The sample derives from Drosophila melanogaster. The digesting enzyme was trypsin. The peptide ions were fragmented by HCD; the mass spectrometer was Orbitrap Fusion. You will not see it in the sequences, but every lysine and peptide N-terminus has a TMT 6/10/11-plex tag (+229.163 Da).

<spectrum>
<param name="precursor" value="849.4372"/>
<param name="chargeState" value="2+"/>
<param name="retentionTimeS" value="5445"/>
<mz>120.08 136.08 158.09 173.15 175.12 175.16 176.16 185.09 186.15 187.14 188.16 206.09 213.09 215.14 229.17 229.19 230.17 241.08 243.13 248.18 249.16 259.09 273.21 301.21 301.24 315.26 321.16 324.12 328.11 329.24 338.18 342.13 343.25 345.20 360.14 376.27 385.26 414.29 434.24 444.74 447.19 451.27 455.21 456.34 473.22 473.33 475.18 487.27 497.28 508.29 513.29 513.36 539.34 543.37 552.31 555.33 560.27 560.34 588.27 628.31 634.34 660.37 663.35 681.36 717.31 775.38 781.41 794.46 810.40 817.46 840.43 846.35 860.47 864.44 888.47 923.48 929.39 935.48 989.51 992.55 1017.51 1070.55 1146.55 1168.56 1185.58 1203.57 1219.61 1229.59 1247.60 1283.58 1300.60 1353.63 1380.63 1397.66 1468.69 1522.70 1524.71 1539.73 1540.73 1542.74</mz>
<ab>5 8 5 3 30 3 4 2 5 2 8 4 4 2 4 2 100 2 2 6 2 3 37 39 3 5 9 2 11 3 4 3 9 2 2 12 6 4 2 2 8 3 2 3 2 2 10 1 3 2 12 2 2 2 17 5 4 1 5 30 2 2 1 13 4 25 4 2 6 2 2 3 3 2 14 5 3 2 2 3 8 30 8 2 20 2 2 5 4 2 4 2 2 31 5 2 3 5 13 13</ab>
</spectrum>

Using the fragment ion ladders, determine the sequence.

The neutral mass is 1696.860 Da for the 2+ precursor at m/z 849.4372.

We read the y series from the C-terminus, starting from water plus a proton (19.018):
y1 175.12: +156.10 = R
y2 338.18: +163.06 = Y
y3 451.27: +113.09 = L/I
y4 552.31: +101.04 = T
y5 681.36: +129.05 = E
y6 810.40: +129.04 = E
y7 923.48: +113.08 = L/I
y8 1070.55: +147.07 = F
y9 1185.58: +115.03 = D
y10 1300.60: +115.02 = D
y11 1397.66: +97.06 = P
Last y ion to whole peptide (MH+): 300.21 = A with the terminal +229.16

b ions in order from the N-terminus, measured from a proton (1.007):
b1 301.21: +300.20 = A with the terminal +229.16
b3 513.29: +212.08 = perhaps D + P (order unknown)
b4 628.31: +115.02 = D
b5 775.38: +147.07 = F
b6 888.47: +113.09 = L/I
b7 1017.51: +129.04 = E
b8 1146.55: +129.04 = E
b9 1247.60: +101.05 = T
Gap between the last b ion and the whole peptide (MH+, less water): 432.26 = an unassigned stretch

Assigned peptide APDDFIEETLYR, theoretical mass 1696.851 Da. These steps cannot tell L from I.

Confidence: 0.90
Annotated peaks:
175.12 y1
338.18 y2
451.27 y3
552.31 y4
681.36 y5
810.40 y6
923.48 y7
1070.55 y8
1185.58 y9
1300.60 y10
1397.66 y11
301.21 b1
513.29 b3
628.31 b4
775.38 b5
888.47 b6
1017.51 b7
1146.55 b8
1247.60 b9
158.09 y1-NH3
321.16 y2-NH3
434.24 y3-NH3
663.35 y5-H2O
1168.56 y9-NH3
1283.58 y10-NH3
1380.63 y11-NH3
1229.59 b9-H2O
273.21 a1
860.47 a6
989.51 a7
1219.61 a9
840.43 precursor-H2O++
185.09 int PD-CO
187.14 int TL-CO
213.09 int PD
215.14 int TL
241.08 int EE-H2O
243.13 int IE
259.09 int EE
328.11 int PDD
342.13 int EET-H2O
360.14 int EET
473.22 int IEET
475.18 int PDDF
588.27 int PDDFI
717.31 int PDDFIE
120.08 imm. F
136.08 imm. Y
230.17 whole tag